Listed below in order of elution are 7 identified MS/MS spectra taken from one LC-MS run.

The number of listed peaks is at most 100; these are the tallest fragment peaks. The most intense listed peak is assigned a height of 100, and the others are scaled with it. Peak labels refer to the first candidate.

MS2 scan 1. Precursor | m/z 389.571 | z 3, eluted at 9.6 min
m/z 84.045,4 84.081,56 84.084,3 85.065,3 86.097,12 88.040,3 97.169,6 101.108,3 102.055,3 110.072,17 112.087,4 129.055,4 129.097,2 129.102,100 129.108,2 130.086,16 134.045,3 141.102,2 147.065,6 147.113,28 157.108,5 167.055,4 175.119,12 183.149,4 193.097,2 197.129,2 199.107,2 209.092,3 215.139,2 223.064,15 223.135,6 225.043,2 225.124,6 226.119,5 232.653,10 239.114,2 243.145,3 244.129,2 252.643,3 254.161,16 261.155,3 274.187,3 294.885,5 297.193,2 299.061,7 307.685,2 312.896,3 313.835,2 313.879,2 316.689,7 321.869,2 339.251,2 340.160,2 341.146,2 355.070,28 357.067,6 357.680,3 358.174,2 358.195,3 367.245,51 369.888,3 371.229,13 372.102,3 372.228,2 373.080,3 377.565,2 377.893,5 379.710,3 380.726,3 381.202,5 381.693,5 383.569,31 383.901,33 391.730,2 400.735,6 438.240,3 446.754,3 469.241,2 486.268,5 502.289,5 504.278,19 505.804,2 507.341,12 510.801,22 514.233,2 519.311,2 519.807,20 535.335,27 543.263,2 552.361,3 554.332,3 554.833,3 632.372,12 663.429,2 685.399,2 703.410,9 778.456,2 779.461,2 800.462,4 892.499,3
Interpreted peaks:
* 147.113 = y1
* 504.278 = y4
* 252.643 = y4(2+)
* 632.372 = y5
* 316.689 = y5(2+)
* 703.410 = y6
* 800.462 = y7
* 400.735 = y7(2+)
* 505.804 = y9(2+)
* 254.161 = b2
* 367.245 = b3
* 232.653 = b4(2+)
* 535.335 = b5
* 663.429 = b6
* 778.456 = b7
* 892.499 = b8
* 446.754 = b8(2+)
* 510.801 = b9(2+)
* 129.102 = y1-H2O
* 130.086 = y1-NH3
* 372.228 = y3-NH3
* 486.268 = y4-H2O
* 244.129 = y4-NH3(2+)
* 307.685 = y5-H2O(2+)
* 685.399 = y6-H2O
* 391.730 = y7-H2O(2+)
* 175.119 = b3-H2O(2+)
* 380.726 = b7-H2O(2+)
* 438.240 = b8-NH3(2+)
* 502.289 = b9-NH3(2+)
* 339.251 = a3
* 507.341 = a5
* 383.569 = p-H2O(3+)
* 383.901 = p-NH3(3+)
* 243.145 = NK internal
* 297.193 = PAK internal
* 358.174 = KDN internal
* 84.081 = immonium K-NH3
* 86.097 = immonium L/I
* 88.040 = immonium D
* 101.108 = immonium K
* 112.087 = immonium R-NH3
Possible peptides: {"RPLPAKDNKK": "99%"}
Formula: C51H91N17O14; Intensity explained: 67%; Bond coverage: 9 of 9; Precursor neutral mass: 1165.691 Da

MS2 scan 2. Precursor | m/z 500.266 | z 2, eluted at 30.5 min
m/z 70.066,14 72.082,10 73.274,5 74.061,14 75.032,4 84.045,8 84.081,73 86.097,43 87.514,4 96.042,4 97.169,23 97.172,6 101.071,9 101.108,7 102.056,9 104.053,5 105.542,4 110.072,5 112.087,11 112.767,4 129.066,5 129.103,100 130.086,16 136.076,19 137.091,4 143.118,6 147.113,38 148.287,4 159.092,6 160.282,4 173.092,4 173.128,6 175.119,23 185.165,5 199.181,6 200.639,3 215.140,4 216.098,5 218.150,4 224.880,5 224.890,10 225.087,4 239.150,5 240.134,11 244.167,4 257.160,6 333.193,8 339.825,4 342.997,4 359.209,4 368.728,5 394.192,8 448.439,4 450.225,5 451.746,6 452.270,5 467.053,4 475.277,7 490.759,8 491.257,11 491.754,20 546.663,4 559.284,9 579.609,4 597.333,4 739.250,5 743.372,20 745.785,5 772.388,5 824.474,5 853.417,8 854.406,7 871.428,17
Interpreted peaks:
* 147.113 = y1
* 743.372 = y6
* 871.428 = y7
* 257.160 = b2
* 853.417 = b7
* 129.103 = y1-H2O
* 130.086 = y1-NH3
* 854.406 = y7-NH3
* 239.150 = b2-H2O
* 240.134 = b2-NH3
* 101.108 = a1
* 491.257 = p-H2O(2+)
* 491.754 = p-NH3(2+)
* 74.061 = immonium T
* 84.045 = immonium Q-NH3
* 84.081 = immonium K-NH3
* 101.071 = immonium Q
* 136.076 = immonium Y
Possible peptides: {"KQTFNAYK": "85%"}
Formula: C46H70N12O13; Intensity explained: 51%; Bond coverage: 3 of 7; Precursor neutral mass: 998.517 Da

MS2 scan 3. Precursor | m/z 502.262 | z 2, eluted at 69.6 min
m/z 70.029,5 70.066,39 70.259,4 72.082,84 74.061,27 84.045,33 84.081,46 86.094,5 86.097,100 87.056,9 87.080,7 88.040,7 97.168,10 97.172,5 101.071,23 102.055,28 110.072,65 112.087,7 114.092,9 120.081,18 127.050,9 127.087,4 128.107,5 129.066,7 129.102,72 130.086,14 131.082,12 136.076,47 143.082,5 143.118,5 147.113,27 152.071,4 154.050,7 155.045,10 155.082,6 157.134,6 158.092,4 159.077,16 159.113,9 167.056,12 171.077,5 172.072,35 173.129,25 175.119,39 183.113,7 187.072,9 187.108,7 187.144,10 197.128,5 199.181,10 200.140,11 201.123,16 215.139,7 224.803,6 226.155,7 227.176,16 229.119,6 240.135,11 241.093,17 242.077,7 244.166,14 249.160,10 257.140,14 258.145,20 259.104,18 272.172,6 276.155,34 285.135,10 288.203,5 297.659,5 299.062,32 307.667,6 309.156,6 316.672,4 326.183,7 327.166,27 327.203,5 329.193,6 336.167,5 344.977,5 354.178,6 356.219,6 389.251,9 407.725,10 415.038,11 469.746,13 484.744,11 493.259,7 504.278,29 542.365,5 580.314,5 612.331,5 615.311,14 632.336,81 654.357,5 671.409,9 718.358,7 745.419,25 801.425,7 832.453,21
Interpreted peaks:
* 175.119 = y1
* 288.203 = y2
* 389.251 = y3
* 504.278 = y4
* 632.336 = y5
* 316.672 = y5(2+)
* 745.419 = y6
* 832.453 = y7
* 172.072 = b2
* 259.104 = b3
* 158.092 = y1-NH3
* 615.311 = y5-NH3
* 307.667 = y5-H2O(2+)
* 407.725 = y7-H2O(2+)
* 155.045 = b2-NH3
* 241.093 = b3-H2O
* 242.077 = b3-NH3
* 354.178 = b4-H2O
* 493.259 = p-H2O(2+)
* 74.061 = immonium T
* 84.045 = immonium Q-NH3
* 86.097 = immonium L/I
* 87.056 = immonium N
* 88.040 = immonium D
* 101.071 = immonium Q
* 112.087 = immonium R-NH3
Possible peptides: {"GNSLQDTLR": "99%"}
Formula: C40H70N14O16; Intensity explained: 35%; Bond coverage: 7 of 8; Precursor neutral mass: 1002.509 Da

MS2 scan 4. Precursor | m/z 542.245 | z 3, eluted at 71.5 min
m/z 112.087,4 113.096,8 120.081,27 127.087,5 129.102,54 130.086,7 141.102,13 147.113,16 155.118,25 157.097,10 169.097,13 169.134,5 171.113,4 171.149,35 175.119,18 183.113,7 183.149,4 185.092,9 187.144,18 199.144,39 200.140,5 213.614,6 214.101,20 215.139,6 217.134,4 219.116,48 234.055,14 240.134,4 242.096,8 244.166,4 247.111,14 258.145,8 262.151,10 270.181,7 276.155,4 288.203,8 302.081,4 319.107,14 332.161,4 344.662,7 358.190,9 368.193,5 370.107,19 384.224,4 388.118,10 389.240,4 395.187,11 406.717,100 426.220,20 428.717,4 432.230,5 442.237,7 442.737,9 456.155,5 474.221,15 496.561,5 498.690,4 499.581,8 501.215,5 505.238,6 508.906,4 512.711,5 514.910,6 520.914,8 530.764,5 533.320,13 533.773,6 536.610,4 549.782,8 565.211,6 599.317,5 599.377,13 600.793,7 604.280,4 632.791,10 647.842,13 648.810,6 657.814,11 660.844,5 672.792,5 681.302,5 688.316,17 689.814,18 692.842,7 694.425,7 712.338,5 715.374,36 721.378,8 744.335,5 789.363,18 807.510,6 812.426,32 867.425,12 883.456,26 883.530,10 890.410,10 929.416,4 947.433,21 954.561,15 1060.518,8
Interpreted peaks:
* 175.119 = y1
* 426.220 = y3
* 213.614 = y3(2+)
* 688.316 = y5
* 344.662 = y5(2+)
* 789.363 = y6
* 395.187 = y6(2+)
* 890.410 = y7
* 947.433 = y8
* 474.221 = y8(2+)
* 1060.518 = y9
* 530.764 = y9(2+)
* 604.280 = y10(2+)
* 632.791 = y11(2+)
* 689.814 = y12(2+)
* 247.111 = b2
* 565.211 = b5
* 929.416 = y8-H2O
* 600.793 = y11-CH4SO(2+)
* 657.814 = y12-CH4SO(2+)
* 681.302 = y12-NH3(2+)
* 183.113 = b2-CH4SO
* 501.215 = b5-CH4SO
* 219.116 = a2
* 520.914 = p-CH4SO(3+)
* 319.107 = NGM[+15.9949] internal
* 112.087 = immonium R-NH3
* 120.081 = immonium F
Possible peptides: {"M[+15.9949]VNGM[+15.9949]IGTTFDHNR": "99%"}
Formula: C66H105N21O23S2; Intensity explained: 29%; Bond coverage: 10 of 13; Precursor neutral mass: 1623.713 Da
Apparently also in the isolation window: KAANVPILEK [z=2] - y1 147.113, b2 200.140, y2 276.155, y3 389.240, y5 599.377, b7 694.425, b8 807.510, y8 883.530, y9 954.561

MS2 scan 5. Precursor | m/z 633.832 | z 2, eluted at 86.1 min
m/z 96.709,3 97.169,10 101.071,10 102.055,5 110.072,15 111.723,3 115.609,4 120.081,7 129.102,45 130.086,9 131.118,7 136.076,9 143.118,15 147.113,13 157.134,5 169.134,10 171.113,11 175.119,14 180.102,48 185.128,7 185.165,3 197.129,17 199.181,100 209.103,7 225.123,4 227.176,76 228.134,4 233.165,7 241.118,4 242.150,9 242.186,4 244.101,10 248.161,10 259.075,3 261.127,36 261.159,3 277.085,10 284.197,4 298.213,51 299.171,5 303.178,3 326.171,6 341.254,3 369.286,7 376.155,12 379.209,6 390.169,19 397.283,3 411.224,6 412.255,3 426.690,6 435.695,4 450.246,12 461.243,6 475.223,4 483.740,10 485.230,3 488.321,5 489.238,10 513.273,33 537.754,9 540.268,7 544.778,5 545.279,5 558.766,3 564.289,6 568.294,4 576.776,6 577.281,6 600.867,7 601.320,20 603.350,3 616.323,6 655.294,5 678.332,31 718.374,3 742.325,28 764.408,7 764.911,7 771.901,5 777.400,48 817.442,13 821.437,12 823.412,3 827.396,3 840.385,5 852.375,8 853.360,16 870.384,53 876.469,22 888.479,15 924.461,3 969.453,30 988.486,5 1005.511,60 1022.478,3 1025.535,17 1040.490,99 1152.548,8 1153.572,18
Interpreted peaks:
* 147.113 = y1
* 248.161 = y2
* 411.224 = y3
* 540.268 = y4
* 655.294 = y5
* 742.325 = y6
* 870.384 = y7
* 435.695 = y7(2+)
* 969.453 = y8
* 485.230 = y8(2+)
* 1040.490 = y9
* 1153.572 = y10
* 227.176 = b2
* 298.213 = b3
* 397.283 = b4
* 129.102 = y1-H2O
* 130.086 = y1-NH3
* 852.375 = y7-H2O
* 853.360 = y7-NH3
* 426.690 = y7-H2O(2+)
* 1022.478 = y9-H2O
* 199.181 = a2
* 369.286 = a4
* 143.118 = AV-CO internal
* 157.134 = LA-CO internal
* 171.113 = AV internal
* 185.128 = LA internal
* 228.134 = VQ internal
* 284.197 = LAV internal
* 299.171 = AVQ internal
* 412.255 = LAVQ internal
* 101.071 = immonium Q
* 102.055 = immonium E
* 136.076 = immonium Y
Possible peptides: {"ILAVQSDEYTK": "99%"}
Formula: C56H91N13O20; Intensity explained: 49%; Bond coverage: 10 of 10; Precursor neutral mass: 1265.649 Da
Apparently also in the isolation window: IM[+15.9949]EVVNNFQR [z=2] - y1 175.119, b2 261.127, y2 303.178, b3 390.169, y3 450.246, b4 489.238, y4 564.289, y5 678.332, y6 777.400, y7 876.469, y8 1005.511, y9 1152.548

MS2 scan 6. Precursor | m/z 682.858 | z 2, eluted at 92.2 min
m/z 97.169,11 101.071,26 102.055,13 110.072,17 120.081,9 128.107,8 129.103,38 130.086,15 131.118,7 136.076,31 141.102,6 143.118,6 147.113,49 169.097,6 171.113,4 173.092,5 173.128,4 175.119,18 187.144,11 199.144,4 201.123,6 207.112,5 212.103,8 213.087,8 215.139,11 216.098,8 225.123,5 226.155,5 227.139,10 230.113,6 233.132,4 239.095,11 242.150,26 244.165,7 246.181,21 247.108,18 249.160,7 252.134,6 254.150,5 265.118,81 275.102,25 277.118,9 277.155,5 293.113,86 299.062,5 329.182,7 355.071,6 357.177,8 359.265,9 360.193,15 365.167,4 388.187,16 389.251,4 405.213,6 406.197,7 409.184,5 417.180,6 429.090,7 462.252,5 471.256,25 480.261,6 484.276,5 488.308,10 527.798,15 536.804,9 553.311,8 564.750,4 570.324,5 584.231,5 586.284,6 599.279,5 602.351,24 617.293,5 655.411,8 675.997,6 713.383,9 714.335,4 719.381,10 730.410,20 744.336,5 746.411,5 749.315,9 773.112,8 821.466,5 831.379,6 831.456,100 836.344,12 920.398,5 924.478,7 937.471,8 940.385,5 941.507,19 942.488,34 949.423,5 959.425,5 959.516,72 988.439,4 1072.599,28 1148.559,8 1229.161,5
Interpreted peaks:
* 147.113 = y1
* 246.181 = y2
* 359.265 = y3
* 488.308 = y4
* 602.351 = y5
* 730.410 = y6
* 831.456 = y7
* 959.516 = y8
* 480.261 = y8(2+)
* 1072.599 = y9
* 536.804 = y9(2+)
* 293.113 = b2
* 406.197 = b3
* 129.103 = y1-H2O
* 130.086 = y1-NH3
* 713.383 = y6-NH3
* 941.507 = y8-H2O
* 942.488 = y8-NH3
* 471.256 = y8-H2O(2+)
* 527.798 = y9-H2O(2+)
* 275.102 = b2-H2O
* 388.187 = b3-H2O
* 617.293 = b5-H2O
* 988.439 = b8-H2O
* 102.055 = a1
* 265.118 = a2
* 212.103 = QT-H2O internal
* 230.113 = QT internal
* 242.150 = IQ internal
* 249.160 = YI-CO internal
* 277.155 = YI internal
* 357.177 = NEL internal
* 405.213 = YIQ internal
* 101.071 = immonium Q
* 136.076 = immonium Y
Possible peptides: {"EYIQTQNELVK": "99%"}
Formula: C60H97N15O21; Intensity explained: 65%; Bond coverage: 9 of 10; Precursor neutral mass: 1363.701 Da

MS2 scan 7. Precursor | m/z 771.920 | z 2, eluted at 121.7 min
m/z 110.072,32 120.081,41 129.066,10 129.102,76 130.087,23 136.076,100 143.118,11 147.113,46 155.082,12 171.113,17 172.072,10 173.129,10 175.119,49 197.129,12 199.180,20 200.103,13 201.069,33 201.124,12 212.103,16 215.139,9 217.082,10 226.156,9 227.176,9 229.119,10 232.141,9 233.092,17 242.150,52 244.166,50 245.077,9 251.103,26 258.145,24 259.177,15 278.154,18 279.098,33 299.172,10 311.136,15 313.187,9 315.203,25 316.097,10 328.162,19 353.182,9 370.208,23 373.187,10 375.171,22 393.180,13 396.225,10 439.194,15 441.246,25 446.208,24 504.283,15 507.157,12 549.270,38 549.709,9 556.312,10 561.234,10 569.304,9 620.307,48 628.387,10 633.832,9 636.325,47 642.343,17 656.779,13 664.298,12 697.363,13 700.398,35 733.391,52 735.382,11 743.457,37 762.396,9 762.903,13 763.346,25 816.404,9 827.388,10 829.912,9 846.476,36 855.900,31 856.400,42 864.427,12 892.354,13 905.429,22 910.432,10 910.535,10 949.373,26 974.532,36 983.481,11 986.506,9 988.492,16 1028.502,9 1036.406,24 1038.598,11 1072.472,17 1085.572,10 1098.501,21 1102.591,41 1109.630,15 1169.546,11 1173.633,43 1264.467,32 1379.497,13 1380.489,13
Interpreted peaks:
* 147.113 = y1
* 244.166 = y2
* 315.203 = y3
* 549.270 = y5
* 620.307 = y6
* 733.391 = y7
* 846.476 = y8
* 974.532 = y9
* 1102.591 = y10
* 1173.633 = y11
* 129.066 = b2
* 242.150 = b3
* 370.208 = b4
* 441.246 = b5
* 569.304 = b6
* 697.363 = b7
* 129.102 = y1-H2O
* 130.087 = y1-NH3
* 226.156 = y2-H2O
* 556.312 = y6-CH4SO
* 910.535 = y9-CH4SO
* 1038.598 = y10-CH4SO
* 1085.572 = y10-NH3
* 1109.630 = y11-CH4SO
* 642.343 = y12-H2O(2+)
* 353.182 = b4-NH3
* 299.172 = GIQ internal
* 313.187 = IQA internal
* 328.162 = QAQ internal
Possible peptides: {"AGIQAQQLLASM[+15.9949]APK": "99%"}
Formula: C66H115N19O21S; Intensity explained: 37%; Bond coverage: 12 of 14; Precursor neutral mass: 1541.825 Da
Apparently also in the isolation window: YDC[+125.0477]SGC[+125.0477]GDVDMK [z=2] - y2 278.154, b2 279.098, y3 393.180, b3 507.157, y6 664.298, y7 892.354, y8 949.373, y9 1036.406, y10 1264.467, y11 1379.497

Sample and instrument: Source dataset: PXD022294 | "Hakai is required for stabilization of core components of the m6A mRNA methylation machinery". Sample organism: Drosophila melanogaster. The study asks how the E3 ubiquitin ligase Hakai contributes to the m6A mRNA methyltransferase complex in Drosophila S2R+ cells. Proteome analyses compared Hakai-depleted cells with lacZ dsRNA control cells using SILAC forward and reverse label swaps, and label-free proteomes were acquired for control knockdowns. Conditions of this sample: strain: S2R+; material: cells; genotype: control knockdown (lacZ dsRNA). For digestion, trypsin was used. Acquisition: HCD on Q Exactive Plus.